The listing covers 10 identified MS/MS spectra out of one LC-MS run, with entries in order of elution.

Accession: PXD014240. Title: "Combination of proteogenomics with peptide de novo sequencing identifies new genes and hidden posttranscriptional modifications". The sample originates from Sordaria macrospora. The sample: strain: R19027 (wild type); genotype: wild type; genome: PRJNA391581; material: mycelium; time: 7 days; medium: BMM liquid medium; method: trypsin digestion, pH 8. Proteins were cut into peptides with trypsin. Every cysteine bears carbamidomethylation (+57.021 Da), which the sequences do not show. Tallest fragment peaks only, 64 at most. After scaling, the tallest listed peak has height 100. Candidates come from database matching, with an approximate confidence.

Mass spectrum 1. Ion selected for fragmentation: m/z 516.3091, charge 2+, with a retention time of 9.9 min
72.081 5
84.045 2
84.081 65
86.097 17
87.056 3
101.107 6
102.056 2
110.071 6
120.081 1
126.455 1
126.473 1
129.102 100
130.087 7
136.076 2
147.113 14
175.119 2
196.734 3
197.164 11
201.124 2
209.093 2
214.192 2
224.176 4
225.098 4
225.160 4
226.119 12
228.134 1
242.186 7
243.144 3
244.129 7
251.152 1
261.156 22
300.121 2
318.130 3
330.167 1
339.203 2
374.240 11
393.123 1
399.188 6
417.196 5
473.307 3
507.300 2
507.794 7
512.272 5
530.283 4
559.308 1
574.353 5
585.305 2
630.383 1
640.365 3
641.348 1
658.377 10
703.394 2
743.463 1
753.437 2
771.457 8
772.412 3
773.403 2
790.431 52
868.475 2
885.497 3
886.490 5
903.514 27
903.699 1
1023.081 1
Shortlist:
1. KLSETVLNK | 0.99
Ion assignments:
  147.113 y1
  261.156 y2
  374.240 y3
  473.307 y4
  574.353 y5
  703.394 y6
  790.431 y7
  903.514 y8
  242.186 b2
  559.308 b5
  658.377 b6
  771.457 b7
  885.497 b8
  129.102 y1-H2O
  130.087 y1-NH3
  243.144 y2-H2O
  244.129 y2-NH3
  772.412 y7-H2O
  773.403 y7-NH3
  886.490 y8-NH3
  224.176 b2-H2O
  225.160 b2-NH3
  640.365 b6-H2O
  641.348 b6-NH3
  868.475 b8-NH3
  101.107 a1
  214.192 a2
  630.383 a6
  743.463 a7
  507.300 p-H2O^2+
  507.794 p-NH3^2+
  201.124 internal LS
  228.134 internal LN
  300.121 internal SET-H2O
  318.130 internal SET
  330.167 internal LSE
  417.196 internal SETV
  72.081 imm V
  84.045 imm E-H2O
  84.081 imm K-NH3
  86.097 imm L/I
  87.056 imm N
  102.056 imm E

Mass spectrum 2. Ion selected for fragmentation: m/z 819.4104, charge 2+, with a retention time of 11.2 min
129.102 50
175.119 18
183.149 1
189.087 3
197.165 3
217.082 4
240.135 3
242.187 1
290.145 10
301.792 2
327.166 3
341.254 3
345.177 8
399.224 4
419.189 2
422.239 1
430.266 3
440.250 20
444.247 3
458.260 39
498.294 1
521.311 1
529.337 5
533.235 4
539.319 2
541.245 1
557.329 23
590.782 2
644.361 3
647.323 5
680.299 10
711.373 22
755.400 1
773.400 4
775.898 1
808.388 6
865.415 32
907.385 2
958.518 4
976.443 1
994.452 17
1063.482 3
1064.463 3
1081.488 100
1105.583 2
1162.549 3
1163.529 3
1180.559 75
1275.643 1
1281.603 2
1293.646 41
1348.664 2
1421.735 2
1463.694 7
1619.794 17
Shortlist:
1. SEKLVSEGKFNEDR | 0.99
Ion assignments:
  175.119 y1
  290.145 y2
  419.189 y3
  533.235 y4
  680.299 y5
  808.388 y6
  865.415 y7
  994.452 y8
  1081.488 y9
  541.245 y9^2+
  1180.559 y10
  590.782 y10^2+
  1293.646 y11
  647.323 y11^2+
  1421.735 y12
  711.373 y12^2+
  775.898 y13^2+
  217.082 b2
  345.177 b3
  458.260 b4
  557.329 b5
  644.361 b6
  773.400 b7
  958.518 b9
  1105.583 b10
  1348.664 b12
  1463.694 b13
  976.443 y8-H2O
  1063.482 y9-H2O
  1064.463 y9-NH3
  1162.549 y10-H2O
  1163.529 y10-NH3
  1275.643 y11-H2O
  327.166 b3-H2O
  440.250 b4-H2O
  539.319 b5-H2O
  755.400 b7-H2O
  189.087 a2
  430.266 a4
  529.337 a5
  242.187 internal KL
  341.254 internal KLV

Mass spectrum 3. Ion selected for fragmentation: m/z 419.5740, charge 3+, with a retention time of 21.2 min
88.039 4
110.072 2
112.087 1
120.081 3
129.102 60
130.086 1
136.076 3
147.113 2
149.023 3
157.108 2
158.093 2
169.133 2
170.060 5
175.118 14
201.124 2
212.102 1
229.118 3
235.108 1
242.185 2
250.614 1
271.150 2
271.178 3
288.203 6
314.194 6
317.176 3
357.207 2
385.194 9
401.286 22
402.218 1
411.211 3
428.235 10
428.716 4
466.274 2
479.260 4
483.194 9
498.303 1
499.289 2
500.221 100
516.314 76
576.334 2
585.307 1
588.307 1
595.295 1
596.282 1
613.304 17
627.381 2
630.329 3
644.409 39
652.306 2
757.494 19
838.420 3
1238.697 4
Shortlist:
1. RNNDLKDLIR | 0.99
Ion assignments:
  175.118 y1
  288.203 y2
  401.286 y3
  516.314 y4
  644.409 y5
  757.494 y6
  271.150 b2
  385.194 b3
  500.221 b4
  250.614 b4^2+
  613.304 b5
  428.716 b7^2+
  157.108 y1-H2O
  158.093 y1-NH3
  271.178 y2-NH3
  498.303 y4-H2O
  499.289 y4-NH3
  627.381 y5-NH3
  314.194 y5-NH3^2+
  483.194 b4-NH3
  595.295 b5-H2O
  596.282 b5-NH3
  838.420 b7-H2O
  585.307 a5
  201.124 internal DL-CO
  229.118 internal DL
  242.185 internal LK
  88.039 imm D
  112.087 imm R-NH3

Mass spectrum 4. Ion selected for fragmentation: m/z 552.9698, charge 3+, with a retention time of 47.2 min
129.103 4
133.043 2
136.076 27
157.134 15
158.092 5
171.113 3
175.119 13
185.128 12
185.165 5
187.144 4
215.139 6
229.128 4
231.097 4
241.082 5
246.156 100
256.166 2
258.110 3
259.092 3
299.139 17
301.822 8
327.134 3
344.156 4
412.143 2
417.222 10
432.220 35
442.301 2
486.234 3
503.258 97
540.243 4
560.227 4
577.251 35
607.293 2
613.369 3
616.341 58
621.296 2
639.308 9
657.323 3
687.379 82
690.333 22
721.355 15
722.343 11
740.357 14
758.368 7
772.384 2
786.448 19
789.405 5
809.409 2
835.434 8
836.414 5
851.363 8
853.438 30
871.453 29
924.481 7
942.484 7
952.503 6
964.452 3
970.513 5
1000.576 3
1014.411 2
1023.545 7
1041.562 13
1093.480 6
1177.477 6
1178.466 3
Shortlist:
1. EEGNKVTLVALAADAR | 0.99
Ion assignments:
  175.119 y1
  246.156 y2
  432.220 y4
  503.258 y5
  616.341 y6
  687.379 y7
  786.448 y8
  1000.576 y10
  259.092 b2
  657.323 b6
  758.368 b7
  871.453 b8
  970.513 b9
  1041.562 b10
  158.092 y1-NH3
  229.128 y2-NH3
  344.156 y3-NH3
  486.234 y5-NH3
  241.082 b2-H2O
  412.143 b4-H2O
  540.243 b5-H2O
  639.308 b6-H2O
  740.357 b7-H2O
  853.438 b8-H2O
  952.503 b9-H2O
  1023.545 b10-H2O
  231.097 a2
  157.134 internal AL-CO
  171.113 internal VA
  185.128 internal AL
  187.144 internal TL-CO
  215.139 internal TL
  256.166 internal ALA
  258.110 internal AAD
  442.301 internal KVTL

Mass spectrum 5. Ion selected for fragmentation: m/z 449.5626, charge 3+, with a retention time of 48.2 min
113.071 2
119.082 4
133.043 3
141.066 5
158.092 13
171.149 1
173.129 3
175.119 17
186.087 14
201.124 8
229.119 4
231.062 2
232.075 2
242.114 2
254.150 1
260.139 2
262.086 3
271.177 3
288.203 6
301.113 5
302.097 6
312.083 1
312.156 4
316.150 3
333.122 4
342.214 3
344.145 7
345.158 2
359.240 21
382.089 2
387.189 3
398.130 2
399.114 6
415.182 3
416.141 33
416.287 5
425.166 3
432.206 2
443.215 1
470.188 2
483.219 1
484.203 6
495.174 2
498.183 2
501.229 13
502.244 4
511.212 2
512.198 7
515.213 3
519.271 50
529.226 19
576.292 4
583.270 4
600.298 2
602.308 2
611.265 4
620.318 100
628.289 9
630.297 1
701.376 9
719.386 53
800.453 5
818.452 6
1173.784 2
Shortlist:
1. NADDIVVTCALR | 0.99
Ion assignments:
  175.119 y1
  288.203 y2
  359.240 y3
  519.271 y4
  260.139 y4^2+
  620.318 y5
  719.386 y6
  818.452 y7
  186.087 b2
  301.113 b3
  416.141 b4
  529.226 b5
  628.289 b6
  271.177 y2-NH3
  342.214 y3-NH3
  502.244 y4-NH3
  602.308 y5-H2O
  701.376 y6-H2O
  398.130 b4-H2O
  399.114 b4-NH3
  511.212 b5-H2O
  512.198 b5-NH3
  611.265 b6-NH3
  158.092 a2
  501.229 a5
  600.298 a6
  173.129 internal VT-CO
  201.124 internal VT
  229.119 internal DI
  231.062 internal DD
  232.075 internal CA
  262.086 internal TC
  302.097 internal ADD
  333.122 internal TCA
  344.145 internal DDI
  345.158 internal CAL
  415.182 internal ADDI
  443.215 internal DDIV
  133.043 imm C(cam)

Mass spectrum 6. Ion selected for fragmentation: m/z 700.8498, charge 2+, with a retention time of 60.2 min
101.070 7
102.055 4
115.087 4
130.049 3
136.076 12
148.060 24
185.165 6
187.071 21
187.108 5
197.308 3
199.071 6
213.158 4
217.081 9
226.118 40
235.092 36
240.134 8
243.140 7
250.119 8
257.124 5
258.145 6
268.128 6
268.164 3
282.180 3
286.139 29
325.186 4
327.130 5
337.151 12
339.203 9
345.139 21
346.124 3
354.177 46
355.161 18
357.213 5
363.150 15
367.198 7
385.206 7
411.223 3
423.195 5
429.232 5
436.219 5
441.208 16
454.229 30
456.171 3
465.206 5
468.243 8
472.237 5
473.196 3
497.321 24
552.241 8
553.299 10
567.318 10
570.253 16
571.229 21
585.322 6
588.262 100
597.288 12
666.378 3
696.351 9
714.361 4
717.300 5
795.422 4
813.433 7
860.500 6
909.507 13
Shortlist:
1. EGVVSVLEPQQSE | 0.99
Ion assignments:
  148.060 y1
  235.092 y2
  363.150 y3
  588.262 y5
  717.300 y6
  187.071 b2
  286.139 b3
  385.206 b4
  472.237 b5
  813.433 b8
  130.049 y1-H2O
  217.081 y2-H2O
  345.139 y3-H2O
  346.124 y3-NH3
  473.196 y4-H2O
  570.253 y5-H2O
  571.229 y5-NH3
  268.128 b3-H2O
  367.198 b4-H2O
  454.229 b5-H2O
  553.299 b6-H2O
  666.378 b7-H2O
  795.422 b8-H2O
  102.055 a1
  258.145 a3
  357.213 a4
  185.165 internal VL-CO
  187.108 internal VS
  213.158 internal VL
  226.118 internal PQ
  257.124 internal QQ
  337.151 internal EPQ-H2O
  354.177 internal PQQ
  355.161 internal EPQ
  429.232 internal SVLE
  441.208 internal PQQS
  468.243 internal LEPQ
  101.070 imm Q

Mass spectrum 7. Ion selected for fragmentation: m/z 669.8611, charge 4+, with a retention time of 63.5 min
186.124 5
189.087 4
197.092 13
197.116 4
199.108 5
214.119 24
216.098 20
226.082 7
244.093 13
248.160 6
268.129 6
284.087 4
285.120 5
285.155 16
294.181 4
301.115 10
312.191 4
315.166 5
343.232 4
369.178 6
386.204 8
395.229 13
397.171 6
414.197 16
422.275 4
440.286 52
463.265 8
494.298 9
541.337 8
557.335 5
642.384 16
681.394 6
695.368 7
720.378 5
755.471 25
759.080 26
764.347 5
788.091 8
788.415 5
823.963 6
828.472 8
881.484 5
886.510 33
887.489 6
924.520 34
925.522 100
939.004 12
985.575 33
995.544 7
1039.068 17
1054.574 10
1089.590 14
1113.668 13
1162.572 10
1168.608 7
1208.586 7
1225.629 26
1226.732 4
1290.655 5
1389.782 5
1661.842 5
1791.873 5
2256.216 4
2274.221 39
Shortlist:
1. VNTSPTSIDDKEYLKVMLTTPPVK | 0.99
Ion assignments:
  343.232 y3
  440.286 y4
  541.337 y5
  642.384 y6
  755.471 y7
  886.510 y8
  985.575 y9
  1113.668 y10
  557.335 y10^2+
  1226.732 y11
  881.484 y15^2+
  939.004 y16^2+
  995.544 y17^2+
  1039.068 y18^2+
  1089.590 y19^2+
  759.080 y20^3+
  788.091 y21^3+
  214.119 b2
  315.166 b3
  422.275 y4-H2O
  197.092 b2-NH3
  186.124 a2
  189.087 internal TS
  199.108 internal PT
  216.098 internal NT
  294.181 internal PPV
Another precursor seems to contribute: IGNEPFSVVFTK, 2+, precursor 669.36. Ions: y2 248.160, b3 285.155, y3 395.229, b4 414.197, y4 494.298, y8 924.520

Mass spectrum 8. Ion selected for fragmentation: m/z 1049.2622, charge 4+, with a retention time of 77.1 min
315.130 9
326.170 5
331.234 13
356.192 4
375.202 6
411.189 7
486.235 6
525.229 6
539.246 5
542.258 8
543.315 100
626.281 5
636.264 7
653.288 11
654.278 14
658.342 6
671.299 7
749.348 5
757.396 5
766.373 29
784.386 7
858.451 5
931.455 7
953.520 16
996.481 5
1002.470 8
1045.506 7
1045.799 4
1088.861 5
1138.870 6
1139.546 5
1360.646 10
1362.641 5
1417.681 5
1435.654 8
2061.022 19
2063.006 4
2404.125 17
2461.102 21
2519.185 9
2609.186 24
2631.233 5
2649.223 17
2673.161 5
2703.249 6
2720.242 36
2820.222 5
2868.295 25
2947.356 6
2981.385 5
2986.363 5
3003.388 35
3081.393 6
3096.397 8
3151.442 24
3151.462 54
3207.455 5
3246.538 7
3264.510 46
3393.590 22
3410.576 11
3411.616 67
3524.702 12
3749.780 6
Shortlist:
1. EIGEQNIFLFGNLAEDVEDIRHNHTYGSHTVDPDLAK | 0.90
Ion assignments:
  331.234 y3
  543.315 y5
  658.342 y6
  757.396 y7
  858.451 y8
  1139.546 y11
  2061.022 y18
  2404.125 y21
  2519.185 y22
  3003.388 y27
  3410.576 y30
  671.299 b6
  784.386 b7
  931.455 b8
  2631.233 y23-NH3
  2986.363 y27-NH3
  3246.538 y29-NH3
  3393.590 y30-NH3
  411.189 b4-H2O
  539.246 b5-H2O
  653.288 b6-H2O
  654.278 b6-NH3
  766.373 b7-H2O
  315.130 internal GEQ
  326.170 internal PDL
  356.192 internal QNI
  375.202 internal NIF

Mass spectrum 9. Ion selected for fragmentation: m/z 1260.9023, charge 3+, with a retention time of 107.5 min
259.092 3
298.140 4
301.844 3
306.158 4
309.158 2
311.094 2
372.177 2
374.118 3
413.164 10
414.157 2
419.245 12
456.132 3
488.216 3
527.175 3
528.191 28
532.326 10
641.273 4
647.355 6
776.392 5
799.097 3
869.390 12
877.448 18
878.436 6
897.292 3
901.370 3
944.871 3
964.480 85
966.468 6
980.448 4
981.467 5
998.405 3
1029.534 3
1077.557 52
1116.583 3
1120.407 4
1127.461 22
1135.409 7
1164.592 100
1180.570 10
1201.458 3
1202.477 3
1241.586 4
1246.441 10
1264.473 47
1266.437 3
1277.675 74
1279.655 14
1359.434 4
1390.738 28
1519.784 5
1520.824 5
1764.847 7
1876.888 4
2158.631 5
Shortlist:
1. EGDGDAEM(ox)KDAEPEADDILDEEILSLSTEDILMR | 0.90
Ion assignments:
  306.158 y2
  419.245 y3
  532.326 y4
  647.355 y5
  776.392 y6
  877.448 y7
  964.480 y8
  1077.557 y9
  1164.592 y10
  1277.675 y11
  1390.738 y12
  1519.784 y13
  1135.409 b11
  1264.473 b12
  456.132 b5-H2O
  527.175 b6-H2O
  1246.441 b12-H2O
  259.092 internal EE
  298.140 internal AEP
  372.177 internal EEI
  374.118 internal DEE
  413.164 internal DAEP
  528.191 internal PEADD
  641.273 internal PEADDI

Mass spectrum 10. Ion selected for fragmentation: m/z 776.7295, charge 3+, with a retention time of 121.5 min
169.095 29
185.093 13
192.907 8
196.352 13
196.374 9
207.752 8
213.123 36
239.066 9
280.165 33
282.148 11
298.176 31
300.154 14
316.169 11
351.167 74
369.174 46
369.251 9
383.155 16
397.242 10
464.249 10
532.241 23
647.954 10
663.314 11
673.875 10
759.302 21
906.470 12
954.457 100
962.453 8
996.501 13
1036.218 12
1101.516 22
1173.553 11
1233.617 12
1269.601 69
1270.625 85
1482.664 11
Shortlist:
1. (ac)-GLSSYLPSIVPAFPEYTGPYK | 0.90
Ion assignments:
  464.249 y4
  954.457 y8
  1101.516 y9
  1269.601 y11
  213.123 b2
  300.154 b3
  282.148 b3-H2O
  369.174 b4-H2O
  532.241 b5-H2O
  169.095 internal PA
  185.093 internal PS
  280.165 internal LPS-H2O
  298.176 internal LPS
  397.242 internal PSIV